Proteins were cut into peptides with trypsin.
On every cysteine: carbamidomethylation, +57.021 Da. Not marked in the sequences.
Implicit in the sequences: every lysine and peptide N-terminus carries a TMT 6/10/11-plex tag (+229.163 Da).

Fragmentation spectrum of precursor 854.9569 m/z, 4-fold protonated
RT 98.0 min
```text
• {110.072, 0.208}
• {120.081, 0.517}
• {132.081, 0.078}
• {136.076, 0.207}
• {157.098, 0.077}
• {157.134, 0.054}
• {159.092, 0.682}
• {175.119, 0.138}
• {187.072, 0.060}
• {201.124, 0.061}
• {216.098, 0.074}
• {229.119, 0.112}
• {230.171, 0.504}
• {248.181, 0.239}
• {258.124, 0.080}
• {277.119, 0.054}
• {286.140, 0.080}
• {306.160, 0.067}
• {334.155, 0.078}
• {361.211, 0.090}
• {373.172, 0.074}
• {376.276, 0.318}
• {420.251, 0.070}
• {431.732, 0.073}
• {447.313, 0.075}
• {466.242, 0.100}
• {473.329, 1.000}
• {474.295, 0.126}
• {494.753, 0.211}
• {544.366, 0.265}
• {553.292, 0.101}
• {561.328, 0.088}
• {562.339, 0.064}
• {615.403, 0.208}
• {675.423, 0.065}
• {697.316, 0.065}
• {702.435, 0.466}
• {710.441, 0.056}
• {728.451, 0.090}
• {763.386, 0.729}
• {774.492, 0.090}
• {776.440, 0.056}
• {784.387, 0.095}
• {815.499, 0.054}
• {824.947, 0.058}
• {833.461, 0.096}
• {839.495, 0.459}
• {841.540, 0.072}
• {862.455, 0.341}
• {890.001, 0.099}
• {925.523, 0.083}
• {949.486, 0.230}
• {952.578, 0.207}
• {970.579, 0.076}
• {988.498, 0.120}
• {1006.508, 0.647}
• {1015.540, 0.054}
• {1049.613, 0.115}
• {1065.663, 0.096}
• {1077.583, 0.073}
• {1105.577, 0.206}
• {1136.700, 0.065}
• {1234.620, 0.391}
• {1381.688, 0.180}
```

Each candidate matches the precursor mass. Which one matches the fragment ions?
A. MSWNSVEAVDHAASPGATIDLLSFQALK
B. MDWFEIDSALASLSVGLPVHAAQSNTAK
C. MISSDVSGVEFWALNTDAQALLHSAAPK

MISSDVSGVEFWALNTDAQALLHSAAPK, choice C. Number of matched b and y ions: 2 for A, 3 for B and 24 for C.

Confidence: firm
Fragment assignments: 110.072 immonium H, 120.081 immonium F, 157.098 internal GV, 159.092 immonium W, 187.072 internal DA, 201.124 internal IS, 216.098 internal NT, 229.119 internal VE, 230.171 cleaved tag, 258.124 internal WA, 277.119 internal EF, 286.140 internal GVE, 306.160 internal FW-CO, 334.155 internal FW, 361.211 b1, 373.172 internal SGVE, 376.276 y1, 420.251 y6^2+, 473.329 y2, 474.295 b2, 544.366 y3, 561.328 b3, 615.403 y4, 702.435 y5, 763.386 b5, 776.440 y13^2+, 824.947 y14-NH3^2+, 833.461 y14^2+, 839.495 y6, 862.455 b6, 890.001 y15^2+, 925.523 y16^2+, 949.486 b7, 952.578 y7, 988.498 b8-H2O, 1006.508 b8, 1065.663 y8, 1077.583 a9, 1105.577 b9, 1136.700 y9, 1234.620 b10, 1381.688 b11